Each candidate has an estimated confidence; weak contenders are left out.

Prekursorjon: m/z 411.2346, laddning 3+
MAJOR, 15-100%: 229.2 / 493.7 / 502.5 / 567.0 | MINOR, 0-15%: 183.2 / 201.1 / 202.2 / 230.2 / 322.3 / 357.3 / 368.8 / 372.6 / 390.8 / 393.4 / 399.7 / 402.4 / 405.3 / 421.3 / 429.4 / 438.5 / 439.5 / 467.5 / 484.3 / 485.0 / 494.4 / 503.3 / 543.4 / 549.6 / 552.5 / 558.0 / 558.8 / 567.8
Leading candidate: VEQGTTLKVEK
Confidence: 0.99
PTMs: none
Theoretical neutral mass: 1230.6820 Da
Bonds covered: 3 of 10
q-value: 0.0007
Peak assignments: 201.1 a2, 229.2 b2, 438.5 y8++, 502.5 y9++, 558.0 y10-H2O++, 567.0 y10++

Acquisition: Organisms in this study: Bathymodiolus thermophilus and Bathymodiolus azoricus. Sample details: material: gill tissue. Digestion was done with trypsin. Fragment m/z values are accurate only to about 0.5.